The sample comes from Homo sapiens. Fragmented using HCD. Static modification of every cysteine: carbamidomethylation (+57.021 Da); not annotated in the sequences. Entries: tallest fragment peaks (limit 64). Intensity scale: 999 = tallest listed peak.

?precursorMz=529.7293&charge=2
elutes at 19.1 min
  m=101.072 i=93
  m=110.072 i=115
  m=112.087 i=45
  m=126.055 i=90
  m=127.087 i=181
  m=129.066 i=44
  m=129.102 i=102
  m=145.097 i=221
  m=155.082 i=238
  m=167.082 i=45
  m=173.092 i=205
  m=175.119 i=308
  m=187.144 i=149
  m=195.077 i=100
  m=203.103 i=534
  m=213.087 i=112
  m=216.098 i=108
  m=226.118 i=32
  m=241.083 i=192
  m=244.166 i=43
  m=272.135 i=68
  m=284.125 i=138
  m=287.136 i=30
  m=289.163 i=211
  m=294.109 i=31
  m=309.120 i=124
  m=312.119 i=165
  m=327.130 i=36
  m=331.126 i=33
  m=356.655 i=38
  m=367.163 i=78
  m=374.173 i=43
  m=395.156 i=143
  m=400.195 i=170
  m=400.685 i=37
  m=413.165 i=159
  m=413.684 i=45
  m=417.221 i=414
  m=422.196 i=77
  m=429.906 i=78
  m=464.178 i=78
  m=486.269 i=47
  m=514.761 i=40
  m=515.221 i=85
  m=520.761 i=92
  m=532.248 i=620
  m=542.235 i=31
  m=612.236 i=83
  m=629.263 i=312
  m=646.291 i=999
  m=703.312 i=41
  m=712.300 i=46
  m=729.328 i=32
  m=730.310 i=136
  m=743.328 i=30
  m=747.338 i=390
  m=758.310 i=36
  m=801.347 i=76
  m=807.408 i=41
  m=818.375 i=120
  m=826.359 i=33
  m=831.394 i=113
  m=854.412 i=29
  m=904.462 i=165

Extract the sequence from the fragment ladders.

From precursor m/z 529.7293 and charge 2+, the neutral mass comes to 1057.444 Da.

y series, reading in from the C-terminus, initial value water plus a proton (19.018):
y1 175.119: +156.101 = R
y2 289.163: +114.044 = N
y3 417.221: +128.058 = Q
y4 532.248: +115.027 = D
y5 646.291: +114.043 = N
y6 747.338: +101.047 = T
y7 818.375: +71.037 = A
Going from the last y ion to the whole peptide (MH+): 240.08 = an unassigned stretch

With a proton (1.007) as the starting point, the b ladder from the N-terminus reads:
b(n) 241.083: +240.076 = an unassigned stretch
b(n) 312.119: +71.036 = A
b(n) 413.165: +101.046 = T

Reading, N- to C-terminus: [gap 240.076]ATNDQNR (unresolved stretches are given as masses).

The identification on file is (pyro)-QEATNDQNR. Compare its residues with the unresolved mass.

- (pyro)-QE: calculated 240.075, observed 240.076
Calculated mass 1057.442 Da; observed 1057.444 Da.

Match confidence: near certain, 99%
Peak assignments:
Q immonium	101.072
R-NH3 immonium	112.087
AT-CO internal	145.097
AT-H2O internal	155.082
AT internal	173.092
y1	175.119
a2	213.087
TN internal	216.098
b2	241.083
y2-NH3	272.135
a3	284.125
ATN internal	287.136
y2	289.163
b3-H2O	294.109
b3	312.119
TND internal	331.126
y6^2	374.173
b4-H2O	395.156
y3-NH3	400.195
y7-H2O^2	400.685
b4	413.165
y3	417.221
y4-NH3	515.221
y4	532.248
y5-NH3	629.263
y5	646.291
y6-H2O	729.328
y6-NH3	730.310
y6	747.338
y7-NH3	801.347
y7	818.375